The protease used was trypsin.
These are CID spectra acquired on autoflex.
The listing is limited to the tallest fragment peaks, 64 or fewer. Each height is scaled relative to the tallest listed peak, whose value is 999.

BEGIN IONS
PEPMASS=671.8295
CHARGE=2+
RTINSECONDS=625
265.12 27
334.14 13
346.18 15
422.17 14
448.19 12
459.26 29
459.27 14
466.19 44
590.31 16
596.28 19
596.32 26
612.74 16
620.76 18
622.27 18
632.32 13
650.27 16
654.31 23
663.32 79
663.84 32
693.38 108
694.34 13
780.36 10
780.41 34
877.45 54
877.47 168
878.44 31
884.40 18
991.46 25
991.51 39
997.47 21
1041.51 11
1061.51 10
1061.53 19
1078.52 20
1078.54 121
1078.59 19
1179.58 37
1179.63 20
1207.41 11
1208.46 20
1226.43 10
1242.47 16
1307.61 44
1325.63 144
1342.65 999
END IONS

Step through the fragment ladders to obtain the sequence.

The precursor at m/z 671.8295 with charge 2+ has a neutral mass of 1341.644 Da.

y ladder from the C-terminus, baseline water + proton = 19.018:
y? 346.18: +327.16 = a gap of unknown composition
y? 459.27: +113.09 = L/I
y? 596.32: +137.05 = H
y? 693.38: +97.06 = P
y? 780.41: +87.03 = S
y? 877.47: +97.06 = P
y? 991.51: +114.04 = N
y? 1078.54: +87.03 = S
y? 1179.58: +101.04 = T
From the last y ion to the whole peptide (MH+): 163.07 = Y

b series read N-terminus first; origin at a proton (1.007):
b2 265.12: +264.11 = a mass that would fit T + Y
b4 466.19: +201.07 = a mass that would fit N + S
b6 650.27: +184.08 = a mass that would fit P + S
b8 884.40: +234.13 = a mass that would fit H + P
b9 997.47: +113.07 = L/I
The whole peptide (MH+ - H2O) lies 327.17 above the last b ion, matching a gap of unknown composition

Sequence with mass gaps: YTSNPSPHL<gap 327.16>. L stands for leucine or isoleucine, which have the same mass.

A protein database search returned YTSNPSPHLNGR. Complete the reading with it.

Gap 327.16 -> NGR (327.166)
Whole peptide: calculated 1341.643 Da, measured 1341.644.

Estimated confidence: firm
Annotated peaks:
ion	m/z
y3	346.18
y4	459.27
y5	596.32
y6	693.38
y7	780.41
y8	877.47
y9	991.51
y10	1078.54
y11	1179.58
b2	265.12
b4	466.19
b6	650.27
b8	884.40
b9	997.47
y10-NH3	1061.51
b3-H2O	334.14
b4-H2O	448.19
p-NH3²⁺	663.32
p	1342.65